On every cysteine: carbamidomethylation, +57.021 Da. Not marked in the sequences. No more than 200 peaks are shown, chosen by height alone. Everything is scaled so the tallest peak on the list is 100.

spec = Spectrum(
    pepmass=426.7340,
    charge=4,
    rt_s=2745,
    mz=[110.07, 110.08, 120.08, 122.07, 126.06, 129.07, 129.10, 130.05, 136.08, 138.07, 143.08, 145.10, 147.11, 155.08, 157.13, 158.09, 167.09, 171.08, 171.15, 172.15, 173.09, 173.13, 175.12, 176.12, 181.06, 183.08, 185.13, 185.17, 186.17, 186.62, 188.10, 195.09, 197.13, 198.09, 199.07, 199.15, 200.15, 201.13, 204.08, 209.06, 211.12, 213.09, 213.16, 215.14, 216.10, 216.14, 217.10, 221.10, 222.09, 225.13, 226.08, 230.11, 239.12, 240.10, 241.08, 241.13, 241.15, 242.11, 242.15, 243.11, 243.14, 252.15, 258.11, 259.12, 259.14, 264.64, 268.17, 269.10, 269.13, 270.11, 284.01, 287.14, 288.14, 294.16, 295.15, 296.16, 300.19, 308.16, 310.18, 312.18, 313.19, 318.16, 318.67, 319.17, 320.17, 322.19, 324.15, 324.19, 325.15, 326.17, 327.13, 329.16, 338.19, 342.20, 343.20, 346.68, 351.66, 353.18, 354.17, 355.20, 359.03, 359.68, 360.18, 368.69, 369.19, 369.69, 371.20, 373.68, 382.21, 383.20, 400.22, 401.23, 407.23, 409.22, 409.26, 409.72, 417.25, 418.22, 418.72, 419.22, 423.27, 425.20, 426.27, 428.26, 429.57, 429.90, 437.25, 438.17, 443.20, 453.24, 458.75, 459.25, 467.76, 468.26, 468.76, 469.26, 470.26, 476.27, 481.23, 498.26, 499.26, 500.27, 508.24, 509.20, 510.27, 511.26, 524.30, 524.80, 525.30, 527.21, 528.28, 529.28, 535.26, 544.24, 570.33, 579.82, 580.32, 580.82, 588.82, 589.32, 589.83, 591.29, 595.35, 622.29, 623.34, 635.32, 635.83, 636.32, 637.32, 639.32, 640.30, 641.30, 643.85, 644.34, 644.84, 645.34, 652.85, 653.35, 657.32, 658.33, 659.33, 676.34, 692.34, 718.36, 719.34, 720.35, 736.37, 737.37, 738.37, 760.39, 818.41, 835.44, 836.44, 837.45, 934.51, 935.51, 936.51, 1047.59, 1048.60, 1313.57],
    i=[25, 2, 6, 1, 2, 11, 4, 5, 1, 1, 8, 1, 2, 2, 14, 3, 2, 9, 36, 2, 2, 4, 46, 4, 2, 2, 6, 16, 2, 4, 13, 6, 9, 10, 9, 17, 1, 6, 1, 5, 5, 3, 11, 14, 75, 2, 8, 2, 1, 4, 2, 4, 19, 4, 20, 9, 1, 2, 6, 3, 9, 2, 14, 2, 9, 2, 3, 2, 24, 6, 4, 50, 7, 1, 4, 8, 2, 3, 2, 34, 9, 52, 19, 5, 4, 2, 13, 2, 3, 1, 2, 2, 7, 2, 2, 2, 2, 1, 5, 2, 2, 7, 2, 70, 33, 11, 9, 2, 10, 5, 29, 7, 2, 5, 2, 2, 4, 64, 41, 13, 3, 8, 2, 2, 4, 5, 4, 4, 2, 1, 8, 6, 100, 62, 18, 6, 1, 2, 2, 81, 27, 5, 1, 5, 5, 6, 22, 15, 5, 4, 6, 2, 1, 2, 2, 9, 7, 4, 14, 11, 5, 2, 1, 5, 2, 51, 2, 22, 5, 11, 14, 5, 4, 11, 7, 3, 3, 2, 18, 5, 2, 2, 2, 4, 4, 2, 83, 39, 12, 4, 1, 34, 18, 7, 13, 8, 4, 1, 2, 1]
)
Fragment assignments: 175.12 is y1 +R, 312.18 is y2 +H, 498.26 is y3 +W, 635.32 is y4 +H, 318.16 is y4 2+, 736.37 is y5 +T, 368.69 is y5 2+, 835.44 is y6 +V, 418.22 is y6 2+, 934.51 is y7 +V, 467.76 is y7 2+, 1047.59 is y8 +I, 524.30 is y8 2+, 588.82 is y9 2+ +E, 652.85 is y10 2+ +Q, 355.20 is y11 4+ +I, 216.10 is b2 +NT, 287.14 is b3 +A, 400.22 is b4 +I, 528.28 is b5 +Q, 657.32 is b6 +E, 158.09 is y1-NH3, 295.15 is y2-NH3, 481.23 is y3-NH3, 718.36 is y5-H2O, 719.34 is y5-NH3, 359.68 is y5-H2O 2+, 818.41 is y6-NH3, 409.22 is y6-H2O 2+, 458.75 is y7-H2O 2+, 579.82 is y9-H2O 2+, 643.85 is y10-H2O 2+, 644.34 is y10-NH3 2+, 198.09 is b2-H2O, 199.07 is b2-NH3, 269.13 is b3-H2O, 382.21 is b4-H2O, 383.20 is b4-NH3, 510.27 is b5-H2O, 511.26 is b5-NH3, 639.32 is b6-H2O, 640.30 is b6-NH3, 188.10 is a2, 259.14 is a3, 145.10 is int TA-CO, 155.08 is int TA-H2O, 157.13 is int AI-CO, 171.15 is int VV-CO, 173.09 is int TA, 173.13 is int VT-CO, 185.13 is int AI, 185.17 is int IV-CO, 199.15 is int VV, 201.13 is int VT, 211.12 is int TH-CO, 213.16 is int IV, 215.14 is int EI-CO, 221.10 is int TH-H2O, 225.13 is int EI-H2O, 230.11 is int QE-CO, 239.12 is int TH, 240.10 is int QE-H2O, 242.15 is int IQ, 243.14 is int EI, 258.11 is int QE, 300.19 is int VVT, 313.19 is int AIQ, 324.15 is int HW, 338.19 is int VTH, 342.20 is int EIV, 353.18 is int IQE-H2O, 371.20 is int IQE, 425.20 is int THW, 437.25 is int VVTH, 470.26 is int QEIV, 110.07 is imm H, 172.15 is int VV-CO 13C, 176.12 is y1 13C, 186.17 is int IV-CO 13C, 200.15 is int VV 13C, 216.14 is int EI-CO 13C, 217.10 is b2 13C, 259.12 is int QE 13C, 288.14 is b3 13C, 318.67 is y4 2+ 13C, 319.17 is y4 2+ 13C2, 325.15 is int HW 13C, 360.18 is y5-H2O 2+ 13C, 369.19 is y5 2+ 13C, 369.69 is y5 2+ 13C2, 401.23 is b4 13C, 409.72 is y6-H2O 2+ 13C, 418.72 is y6 2+ 13C, 419.22 is y6 2+ 13C2, 459.25 is y7-H2O 2+ 13C, 468.26 is y7 2+ 13C, 468.76 is y7 2+ 13C2, 469.26 is y7 2+ 13C3, 499.26 is y3 13C, 500.27 is y3 13C2, 524.80 is y8 2+ 13C, 525.30 is y8 2+ 13C2, 580.32 is y9-H2O 2+ 13C, 589.32 is y9 2+ 13C, 589.83 is y9 2+ 13C2, 636.32 is y4 13C, 637.32 is y4 13C2, 641.30 is b6-NH3 13C, 644.84 is y10-NH3 2+ 13C, 645.34 is y10-NH3 2+ 13C2, 653.35 is y10 2+ 13C, 658.33 is b6 13C, 659.33 is b6 13C2, 720.35 is y5-NH3 13C, 737.37 is y5 13C, 738.37 is y5 13C2, 836.44 is y6 13C, 935.51 is y7 13C, 936.51 is y7 13C2, 1048.60 is y8 13C
Peptide call: NTAIQEIVVTHWHR
Confidence in the match: 99%
Mods: none
Theoretical neutral mass: 1702.8903 Da
Error: +9.7 ppm
Share of listed intensity explained: 87%
Cleavages seen: 12 of 13
Precursor neutral mass: 1702.907 Da
Order not shown by the fragments: N1-T2

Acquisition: The sample is from Homo sapiens. The technique used to fragment the peptides was HCD.